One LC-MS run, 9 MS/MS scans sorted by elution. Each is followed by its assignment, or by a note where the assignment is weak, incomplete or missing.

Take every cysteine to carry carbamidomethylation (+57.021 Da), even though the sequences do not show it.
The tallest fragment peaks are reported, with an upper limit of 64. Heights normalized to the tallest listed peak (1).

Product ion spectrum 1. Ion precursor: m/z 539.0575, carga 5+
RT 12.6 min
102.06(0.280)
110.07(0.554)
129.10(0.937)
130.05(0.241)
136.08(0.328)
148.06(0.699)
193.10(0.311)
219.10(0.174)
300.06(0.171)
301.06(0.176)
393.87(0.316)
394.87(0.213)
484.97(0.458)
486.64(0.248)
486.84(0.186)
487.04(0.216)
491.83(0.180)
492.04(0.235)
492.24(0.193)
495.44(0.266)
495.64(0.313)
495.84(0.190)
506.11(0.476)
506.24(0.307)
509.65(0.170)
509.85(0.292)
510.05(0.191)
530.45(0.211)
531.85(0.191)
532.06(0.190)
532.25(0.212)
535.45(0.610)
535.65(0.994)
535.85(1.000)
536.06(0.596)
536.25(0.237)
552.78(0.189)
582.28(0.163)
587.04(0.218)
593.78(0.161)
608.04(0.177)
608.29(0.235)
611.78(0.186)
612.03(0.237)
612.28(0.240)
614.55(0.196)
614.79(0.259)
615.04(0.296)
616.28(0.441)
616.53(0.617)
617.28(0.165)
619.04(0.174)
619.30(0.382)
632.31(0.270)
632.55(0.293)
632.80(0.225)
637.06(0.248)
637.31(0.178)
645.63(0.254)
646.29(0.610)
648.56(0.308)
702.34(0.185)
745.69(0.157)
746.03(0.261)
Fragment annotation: 148.06 = y1 +E | 219.10 = y2 +A | 745.69 = b18³⁺ | 130.05 = y1-H2O | 535.45 = parent-H2O⁵⁺ | 535.65 = parent-NH3⁵⁺ | 102.06 = immonium E | 110.07 = immonium H | 136.08 = immonium Y | 535.85 = parent-NH3⁵⁺+i | 536.06 = parent-NH3⁵⁺+2i | 536.25 = parent-NH3⁵⁺+3i | 746.03 = b18³⁺+i
Suggested sequence: TKENREEARFQDKQYSSHHTAE (about even, 60%)
Measured neutral mass: 2690.251 Da

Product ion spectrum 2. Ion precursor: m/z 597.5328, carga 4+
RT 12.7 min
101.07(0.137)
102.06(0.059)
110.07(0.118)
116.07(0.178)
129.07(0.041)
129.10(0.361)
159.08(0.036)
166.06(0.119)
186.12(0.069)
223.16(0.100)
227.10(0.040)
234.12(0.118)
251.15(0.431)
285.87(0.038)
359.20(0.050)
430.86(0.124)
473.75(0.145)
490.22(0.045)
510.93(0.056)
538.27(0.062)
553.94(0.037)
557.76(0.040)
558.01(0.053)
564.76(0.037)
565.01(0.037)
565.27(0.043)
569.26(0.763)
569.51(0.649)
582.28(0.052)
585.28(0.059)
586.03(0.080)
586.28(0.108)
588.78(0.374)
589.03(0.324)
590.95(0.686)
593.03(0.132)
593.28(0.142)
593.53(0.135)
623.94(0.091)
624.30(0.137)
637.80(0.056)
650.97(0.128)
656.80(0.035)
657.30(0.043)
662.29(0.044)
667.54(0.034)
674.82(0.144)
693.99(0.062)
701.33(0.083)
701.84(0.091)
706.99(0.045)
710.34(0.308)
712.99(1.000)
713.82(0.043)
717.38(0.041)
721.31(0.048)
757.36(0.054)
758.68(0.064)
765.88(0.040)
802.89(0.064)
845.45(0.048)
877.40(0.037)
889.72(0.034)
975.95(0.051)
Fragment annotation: 656.80 = y11²⁺ | 721.31 = y12²⁺ +E | 717.38 = b7 | 845.45 = b8 +Q | 593.03 = parent-H2O⁴⁺ | 593.28 = parent-NH3⁴⁺ | 101.07 = immonium Q | 102.06 = immonium E | 593.53 = parent-NH3⁴⁺+i | 657.30 = y11²⁺+i
Suggested sequence: VQYGGVIQTEFDLRDSQDVM[Oxidation]A (about even, 55%)
Measured neutral mass: 2386.102 Da

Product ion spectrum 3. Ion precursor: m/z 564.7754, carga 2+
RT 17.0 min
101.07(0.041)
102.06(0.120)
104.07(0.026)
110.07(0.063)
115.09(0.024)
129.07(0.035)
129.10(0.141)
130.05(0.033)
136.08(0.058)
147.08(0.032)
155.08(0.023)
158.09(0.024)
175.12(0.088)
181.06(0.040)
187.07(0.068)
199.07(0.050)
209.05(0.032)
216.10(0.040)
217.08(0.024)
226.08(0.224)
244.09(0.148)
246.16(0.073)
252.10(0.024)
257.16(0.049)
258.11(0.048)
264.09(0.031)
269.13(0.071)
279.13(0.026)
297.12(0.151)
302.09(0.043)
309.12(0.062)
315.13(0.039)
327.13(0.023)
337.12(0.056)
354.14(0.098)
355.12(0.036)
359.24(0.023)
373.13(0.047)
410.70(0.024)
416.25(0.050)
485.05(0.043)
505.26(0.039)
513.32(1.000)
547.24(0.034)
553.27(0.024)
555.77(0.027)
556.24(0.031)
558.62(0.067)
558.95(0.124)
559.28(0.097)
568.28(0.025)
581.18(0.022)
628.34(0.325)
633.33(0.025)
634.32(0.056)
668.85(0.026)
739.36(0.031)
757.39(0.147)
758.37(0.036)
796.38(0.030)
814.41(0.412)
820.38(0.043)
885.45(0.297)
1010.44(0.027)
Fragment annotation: 175.12 = y1 +R | 246.16 = y2 +A | 513.32 = y5 +PGL | 257.16 = y5²⁺ | 628.34 = y6 +D | 757.39 = y7 +E | 814.41 = y8 +G | 885.45 = y9 +A | 244.09 = b2 +EN | 315.13 = b3 +A | 158.09 = y1-NH3 | 226.08 = b2-H2O | 297.12 = b3-H2O | 354.14 = b4-H2O | 355.12 = b4-NH3 | 102.06 = a1 | 216.10 = a2 | 555.77 = parent-H2O²⁺ | 101.07 = int(AG-CO) | 129.07 = int(AG) | 155.08 = int(PG) | 187.07 = int(GE)
Suggested sequence: ENAGEDPGLAR (highly likely, 90%)
Measured neutral mass: 1127.536 Da

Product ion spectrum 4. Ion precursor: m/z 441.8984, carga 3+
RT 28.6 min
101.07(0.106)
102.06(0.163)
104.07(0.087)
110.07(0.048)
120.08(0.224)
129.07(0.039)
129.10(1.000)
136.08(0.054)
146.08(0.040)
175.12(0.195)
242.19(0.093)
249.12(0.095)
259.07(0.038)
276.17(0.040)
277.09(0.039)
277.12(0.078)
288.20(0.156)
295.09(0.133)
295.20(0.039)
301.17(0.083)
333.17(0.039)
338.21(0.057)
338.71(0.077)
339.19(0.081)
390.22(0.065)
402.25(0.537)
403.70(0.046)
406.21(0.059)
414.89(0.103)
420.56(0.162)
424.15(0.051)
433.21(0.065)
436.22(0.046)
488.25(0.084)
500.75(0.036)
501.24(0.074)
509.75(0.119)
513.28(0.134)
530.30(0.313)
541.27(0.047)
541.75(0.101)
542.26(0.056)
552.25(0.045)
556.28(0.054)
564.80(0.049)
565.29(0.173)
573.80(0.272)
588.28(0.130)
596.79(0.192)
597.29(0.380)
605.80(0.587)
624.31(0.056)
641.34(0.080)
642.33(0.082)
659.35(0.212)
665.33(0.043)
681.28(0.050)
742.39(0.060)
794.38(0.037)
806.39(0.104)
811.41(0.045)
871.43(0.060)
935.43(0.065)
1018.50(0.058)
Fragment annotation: 175.12 = y1 +R | 288.20 = y2 +L | 402.25 = y3 +N | 530.30 = y4 +Q | 659.35 = y5 +E | 806.39 = y6 +M[Oxidation] | 403.70 = y6²⁺ | 935.43 = y7 +E | 541.75 = y8²⁺ +F | 605.80 = y9²⁺ +K | 242.19 = b2 +IK | 665.33 = b5 +FEM[Oxidation] | 333.17 = b5²⁺ | 794.38 = b6 +E | 513.28 = y4-NH3 | 641.34 = y5-H2O | 642.33 = y5-NH3 | 742.39 = y6-CH4SO | 871.43 = y7-CH4SO | 1018.50 = y8-CH4SO | 573.80 = y9-CH4SO²⁺ | 596.79 = y9-H2O²⁺ | 597.29 = y9-NH3²⁺ | 420.56 = parent-CH4SO³⁺ | 436.22 = parent-NH3³⁺ | 249.12 = int(FE-CO) | 259.07 = int(EM[Oxidation]-H2O) | 276.17 = int(KF) | 277.09 = int(EM[Oxidation]) | 277.12 = int(FE) | 424.15 = int(FEM[Oxidation]) | 552.25 = int(KFEM[Oxidation]) | 101.07 = immonium Q | 102.06 = immonium E | 120.08 = immonium F
Suggested sequence: IKFEM[Oxidation]EQNLR (almost certain, 99%)
Measured neutral mass: 1322.673 Da

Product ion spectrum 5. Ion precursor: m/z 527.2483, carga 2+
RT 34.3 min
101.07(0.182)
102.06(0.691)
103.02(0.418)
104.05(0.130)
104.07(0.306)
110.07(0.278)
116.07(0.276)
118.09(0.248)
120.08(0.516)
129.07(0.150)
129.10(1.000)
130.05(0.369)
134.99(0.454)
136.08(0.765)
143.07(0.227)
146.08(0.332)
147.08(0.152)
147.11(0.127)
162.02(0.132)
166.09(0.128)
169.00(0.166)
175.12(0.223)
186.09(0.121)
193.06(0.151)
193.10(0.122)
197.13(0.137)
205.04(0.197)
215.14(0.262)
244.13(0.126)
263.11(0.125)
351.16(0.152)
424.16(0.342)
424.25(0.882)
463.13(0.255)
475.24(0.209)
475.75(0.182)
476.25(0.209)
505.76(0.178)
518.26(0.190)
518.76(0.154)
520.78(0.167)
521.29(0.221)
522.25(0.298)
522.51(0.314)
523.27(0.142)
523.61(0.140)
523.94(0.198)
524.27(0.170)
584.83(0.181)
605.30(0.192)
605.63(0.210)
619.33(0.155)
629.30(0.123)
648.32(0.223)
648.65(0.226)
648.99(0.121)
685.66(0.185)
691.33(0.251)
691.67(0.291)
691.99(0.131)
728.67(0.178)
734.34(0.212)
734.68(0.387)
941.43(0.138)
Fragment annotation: no ion series assigned
Suggested sequence: unknown
Measured neutral mass: 1052.482 Da

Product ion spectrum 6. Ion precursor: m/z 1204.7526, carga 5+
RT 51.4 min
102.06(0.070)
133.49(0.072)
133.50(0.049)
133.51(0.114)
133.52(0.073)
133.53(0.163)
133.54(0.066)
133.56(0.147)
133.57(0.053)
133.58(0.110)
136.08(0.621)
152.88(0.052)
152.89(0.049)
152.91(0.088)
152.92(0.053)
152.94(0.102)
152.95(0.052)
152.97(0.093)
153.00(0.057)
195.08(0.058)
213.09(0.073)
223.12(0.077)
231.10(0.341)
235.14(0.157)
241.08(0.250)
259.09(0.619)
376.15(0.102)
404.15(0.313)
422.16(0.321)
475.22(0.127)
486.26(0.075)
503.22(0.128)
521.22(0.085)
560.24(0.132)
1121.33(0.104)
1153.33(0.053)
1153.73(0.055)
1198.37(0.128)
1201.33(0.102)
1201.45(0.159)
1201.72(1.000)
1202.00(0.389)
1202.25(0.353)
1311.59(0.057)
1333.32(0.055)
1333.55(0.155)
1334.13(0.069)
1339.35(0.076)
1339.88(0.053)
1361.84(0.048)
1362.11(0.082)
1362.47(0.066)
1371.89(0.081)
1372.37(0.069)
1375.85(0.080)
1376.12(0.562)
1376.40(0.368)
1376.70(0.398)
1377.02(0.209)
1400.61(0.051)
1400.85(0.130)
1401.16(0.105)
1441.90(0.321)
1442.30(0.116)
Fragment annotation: no ion series assigned
Suggested sequence: unknown
Measured neutral mass: 6018.727 Da

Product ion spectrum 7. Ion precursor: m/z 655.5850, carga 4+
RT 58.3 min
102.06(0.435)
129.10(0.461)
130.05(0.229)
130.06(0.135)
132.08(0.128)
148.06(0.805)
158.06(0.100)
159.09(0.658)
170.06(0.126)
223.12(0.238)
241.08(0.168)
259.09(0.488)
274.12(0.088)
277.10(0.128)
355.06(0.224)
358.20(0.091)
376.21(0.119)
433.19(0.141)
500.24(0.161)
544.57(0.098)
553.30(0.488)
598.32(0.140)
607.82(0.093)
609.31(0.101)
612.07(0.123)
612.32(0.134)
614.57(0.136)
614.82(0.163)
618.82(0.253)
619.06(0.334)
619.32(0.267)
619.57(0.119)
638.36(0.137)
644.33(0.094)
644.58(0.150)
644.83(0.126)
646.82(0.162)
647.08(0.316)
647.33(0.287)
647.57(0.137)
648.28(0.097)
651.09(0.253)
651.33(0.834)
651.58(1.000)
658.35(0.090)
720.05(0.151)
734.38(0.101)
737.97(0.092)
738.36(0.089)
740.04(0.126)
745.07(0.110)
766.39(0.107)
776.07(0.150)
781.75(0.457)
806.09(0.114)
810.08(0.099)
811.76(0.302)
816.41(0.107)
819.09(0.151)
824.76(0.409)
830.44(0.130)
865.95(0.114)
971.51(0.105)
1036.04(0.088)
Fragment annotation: 148.06 = y1 +E | 277.10 = y2 +E | 766.39 = y13²⁺ | 830.44 = y14²⁺ +K | 865.95 = y15²⁺ +A | 740.04 = y19³⁺ | 811.76 = y21³⁺ +SK | 274.12 = b2 +WS | 648.28 = b5 +KMD | 609.31 = b10²⁺ | 816.41 = b14²⁺ | 720.05 = b18³⁺ | 781.75 = b20³⁺ +GQ | 824.76 = b21³⁺ +E | 130.05 = y1-H2O | 259.09 = y2-H2O | 651.09 = parent-H2O⁴⁺ | 651.33 = parent-NH3⁴⁺ | 102.06 = immonium E | 159.09 = immonium W | 651.58 = parent-NH3⁴⁺+i
Suggested sequence: WSKMDQLAKELTAEKRLEGQEE (almost certain, 99%)
Measured neutral mass: 2618.311 Da

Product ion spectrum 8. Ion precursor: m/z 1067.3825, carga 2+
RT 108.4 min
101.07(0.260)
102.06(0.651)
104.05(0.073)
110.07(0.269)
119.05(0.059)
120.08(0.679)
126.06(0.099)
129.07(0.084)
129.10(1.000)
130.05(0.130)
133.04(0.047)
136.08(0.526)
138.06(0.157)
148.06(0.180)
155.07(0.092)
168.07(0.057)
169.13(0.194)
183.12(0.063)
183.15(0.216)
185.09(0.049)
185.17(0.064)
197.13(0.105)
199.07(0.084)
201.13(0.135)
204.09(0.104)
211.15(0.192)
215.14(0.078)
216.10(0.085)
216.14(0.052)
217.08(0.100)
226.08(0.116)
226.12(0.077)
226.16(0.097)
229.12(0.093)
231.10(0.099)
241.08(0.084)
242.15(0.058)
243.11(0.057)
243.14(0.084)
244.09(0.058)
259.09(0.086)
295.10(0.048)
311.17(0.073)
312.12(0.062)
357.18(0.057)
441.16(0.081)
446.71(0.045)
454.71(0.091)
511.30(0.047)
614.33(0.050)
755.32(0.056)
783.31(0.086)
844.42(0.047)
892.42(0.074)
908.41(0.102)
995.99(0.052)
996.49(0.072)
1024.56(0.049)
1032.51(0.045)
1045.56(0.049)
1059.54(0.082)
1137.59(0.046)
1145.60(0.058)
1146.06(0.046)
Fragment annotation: no ion series assigned
Suggested sequence: no reliable match
Measured neutral mass: 2132.750 Da

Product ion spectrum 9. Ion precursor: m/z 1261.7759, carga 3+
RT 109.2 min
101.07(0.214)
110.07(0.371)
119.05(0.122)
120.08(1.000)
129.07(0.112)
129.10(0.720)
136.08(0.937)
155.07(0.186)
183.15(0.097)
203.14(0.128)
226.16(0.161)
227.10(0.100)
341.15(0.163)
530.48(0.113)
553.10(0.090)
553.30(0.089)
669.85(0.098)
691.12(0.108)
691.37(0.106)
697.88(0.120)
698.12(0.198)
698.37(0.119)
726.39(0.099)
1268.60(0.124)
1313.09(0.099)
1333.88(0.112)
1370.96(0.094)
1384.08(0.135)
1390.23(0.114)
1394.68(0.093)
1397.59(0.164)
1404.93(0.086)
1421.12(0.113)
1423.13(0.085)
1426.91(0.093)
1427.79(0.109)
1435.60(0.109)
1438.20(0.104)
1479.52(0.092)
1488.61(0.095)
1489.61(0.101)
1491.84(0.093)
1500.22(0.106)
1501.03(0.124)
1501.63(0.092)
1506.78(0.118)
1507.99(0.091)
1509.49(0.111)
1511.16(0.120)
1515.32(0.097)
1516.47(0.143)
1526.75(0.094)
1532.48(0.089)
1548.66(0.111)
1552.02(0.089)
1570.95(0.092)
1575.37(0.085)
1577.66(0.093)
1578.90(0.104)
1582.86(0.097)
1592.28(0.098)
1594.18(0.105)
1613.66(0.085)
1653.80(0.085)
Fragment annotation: no ion series assigned
Suggested sequence: no confident match
Measured neutral mass: 3782.306 Da

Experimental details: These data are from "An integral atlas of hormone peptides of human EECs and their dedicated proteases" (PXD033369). Taxonomy: Homo sapiens. Lysates: urea lysis, methanol/chloroform peptide extraction; supernatants acidified. Reduction/alkylation, Oasis HLB SPE. Nano-LC C18 (Poroshell 50 cm), 95 min gradient, Orbitrap Exploris 480 DDA, stepped HCD. These peptides were analyzed without prior protease digestion. The peptides were measured on Orbitrap Exploris 480.